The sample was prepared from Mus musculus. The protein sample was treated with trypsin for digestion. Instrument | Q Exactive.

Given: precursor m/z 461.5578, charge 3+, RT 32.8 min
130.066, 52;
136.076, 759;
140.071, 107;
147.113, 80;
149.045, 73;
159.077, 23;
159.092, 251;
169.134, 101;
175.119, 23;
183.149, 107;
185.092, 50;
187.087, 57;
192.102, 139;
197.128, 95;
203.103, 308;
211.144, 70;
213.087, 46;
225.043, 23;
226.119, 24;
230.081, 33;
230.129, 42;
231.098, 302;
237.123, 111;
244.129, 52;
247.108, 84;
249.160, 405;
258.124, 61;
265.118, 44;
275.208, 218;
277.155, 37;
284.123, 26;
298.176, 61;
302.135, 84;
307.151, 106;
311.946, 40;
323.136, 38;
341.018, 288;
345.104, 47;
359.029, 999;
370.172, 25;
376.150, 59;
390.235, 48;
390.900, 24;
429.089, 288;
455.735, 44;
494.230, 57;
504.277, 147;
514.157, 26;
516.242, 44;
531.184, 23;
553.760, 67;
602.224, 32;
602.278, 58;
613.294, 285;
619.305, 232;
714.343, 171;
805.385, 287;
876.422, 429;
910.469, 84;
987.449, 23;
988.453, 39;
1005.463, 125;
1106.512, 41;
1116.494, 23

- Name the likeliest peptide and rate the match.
  LYTEAWDNDKK
How sure: 99%

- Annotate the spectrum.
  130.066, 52 unassigned;
136.076, 759 Imm-Y;
140.071, 107 unassigned;
147.113, 80 y(1);
149.045, 73 unassigned;
159.077, 23 unassigned;
159.092, 251 Imm-W;
169.134, 101 unassigned;
175.119, 23 unassigned;
183.149, 107 unassigned;
185.092, 50 unassigned;
187.087, 57 unassigned;
192.102, 139 unassigned;
197.128, 95 unassigned;
203.103, 308 TE-CO internal;
211.144, 70 unassigned;
213.087, 46 TE-H2O internal;
225.043, 23 unassigned;
226.119, 24 unassigned;
230.081, 33 unassigned;
230.129, 42 AW-CO internal;
231.098, 302 TE internal;
237.123, 111 YT-CO internal;
244.129, 52 y(4)-NH3++;
247.108, 84 YT-H2O internal;
249.160, 405 a(2);
258.124, 61 AW internal;
265.118, 44 YT internal;
275.208, 218 y(2);
277.155, 37 b(2);
284.123, 26 TEA-H2O internal;
298.176, 61 unassigned;
302.135, 84 TEA internal;
307.151, 106 unassigned;
311.946, 40 unassigned;
323.136, 38 unassigned;
341.018, 288 unassigned;
345.104, 47 DND internal;
359.029, 999 unassigned;
370.172, 25 unassigned;
376.150, 59 unassigned;
390.235, 48 y(3);
390.900, 24 unassigned;
429.089, 288 unassigned;
455.735, 44 unassigned;
494.230, 57 y(8)-H2O++;
504.277, 147 y(4);
514.157, 26 unassigned;
516.242, 44 unassigned;
531.184, 23 WDND internal;
553.760, 67 y(9)++;
602.224, 32 unassigned;
602.278, 58 y(5)-NH3;
613.294, 285 unassigned;
619.305, 232 y(5);
714.343, 171 unassigned;
805.385, 287 y(6);
876.422, 429 y(7);
910.469, 84 unassigned;
987.449, 23 y(8)-H2O;
988.453, 39 unassigned;
1005.463, 125 y(8);
1106.512, 41 y(9);
1116.494, 23 unassigned

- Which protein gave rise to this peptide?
  Nebulin (Neb, A0A571BF58), residues 3689 to 3699.